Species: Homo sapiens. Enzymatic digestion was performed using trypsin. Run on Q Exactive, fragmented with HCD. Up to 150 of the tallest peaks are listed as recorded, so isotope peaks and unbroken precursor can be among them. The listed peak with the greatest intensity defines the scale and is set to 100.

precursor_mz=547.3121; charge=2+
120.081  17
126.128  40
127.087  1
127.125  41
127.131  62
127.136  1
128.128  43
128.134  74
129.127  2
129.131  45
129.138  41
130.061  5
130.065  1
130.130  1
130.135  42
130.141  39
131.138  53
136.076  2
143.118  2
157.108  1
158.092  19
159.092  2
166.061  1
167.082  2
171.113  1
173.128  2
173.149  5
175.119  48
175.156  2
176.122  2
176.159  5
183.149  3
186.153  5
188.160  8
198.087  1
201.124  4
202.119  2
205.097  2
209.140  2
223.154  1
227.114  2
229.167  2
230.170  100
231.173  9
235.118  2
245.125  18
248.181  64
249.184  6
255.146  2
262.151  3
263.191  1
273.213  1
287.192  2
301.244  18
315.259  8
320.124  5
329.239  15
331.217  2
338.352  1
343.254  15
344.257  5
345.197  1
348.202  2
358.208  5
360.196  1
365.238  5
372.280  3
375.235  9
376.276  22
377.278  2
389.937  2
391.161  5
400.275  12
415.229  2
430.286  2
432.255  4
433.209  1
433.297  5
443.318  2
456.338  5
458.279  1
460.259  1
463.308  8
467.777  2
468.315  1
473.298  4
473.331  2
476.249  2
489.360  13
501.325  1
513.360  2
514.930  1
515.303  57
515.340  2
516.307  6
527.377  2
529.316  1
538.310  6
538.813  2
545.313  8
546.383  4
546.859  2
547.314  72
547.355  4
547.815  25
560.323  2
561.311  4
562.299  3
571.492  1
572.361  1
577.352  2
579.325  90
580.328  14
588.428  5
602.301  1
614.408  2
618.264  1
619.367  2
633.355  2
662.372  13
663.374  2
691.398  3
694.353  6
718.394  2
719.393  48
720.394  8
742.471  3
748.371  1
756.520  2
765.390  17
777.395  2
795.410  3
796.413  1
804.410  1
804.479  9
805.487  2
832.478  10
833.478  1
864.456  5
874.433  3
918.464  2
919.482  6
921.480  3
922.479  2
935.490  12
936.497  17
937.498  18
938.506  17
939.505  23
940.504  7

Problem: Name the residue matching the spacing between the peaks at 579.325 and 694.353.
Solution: They sit 115.028 apart, and that matches aspartate (D) (residue mass 115.027).

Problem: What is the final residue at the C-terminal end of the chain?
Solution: Arginine (R)

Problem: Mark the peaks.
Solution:
175.119: y1 +R
262.151: y2 +S
375.235: y3 +L
432.255: y4 +G
579.325: y5 +F
694.353: y6 +D
765.390: y7 +A
329.239: b1 +(+229.16)-V
400.275: b2 +A
515.303: b3 +D
662.372: b4 +F
719.393: b5 +G
832.478: b6 +L
157.108: y1-H2O
158.092: y1-NH3
245.125: y2-NH3
358.208: y3-NH3
415.229: y4-NH3
561.311: y5-H2O
562.299: y5-NH3
301.244: a1
372.280: a2
691.398: a5
804.479: a6
538.310: parent-H2O(2+)
547.314: parent(2+)
143.118: int(GL-CO)
171.113: int(GL)
173.128: int(LS-CO)
201.124: int(LS)
205.097: int(FG)
320.124: int(DFG)
391.161: int(ADFG)
433.209: int(DFGL)
120.081: F immonium
230.170: cleaved tag
126.128: reporter ion
127.125: reporter ion
127.131: reporter ion
127.136: reporter ion
128.128: reporter ion
128.134: reporter ion
129.127: reporter ion
129.131: reporter ion
129.138: reporter ion
130.130: reporter ion
130.135: reporter ion
130.141: reporter ion
131.138: reporter ion
176.122: y1+i
231.173: cleaved tag+i
516.307: b3+i
538.813: parent-H2O(2+)+i
547.815: parent(2+)+i
580.328: y5+i
663.374: b4+i
720.394: b5+i
805.487: a6+i
833.478: b6+i

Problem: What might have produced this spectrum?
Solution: (+229.16)-VADFGLSR
Conf.: probable, 95%
Other possibilities: none

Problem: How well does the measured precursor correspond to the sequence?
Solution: We calculate m/z 547.3138, so the error is -3.1 ppm.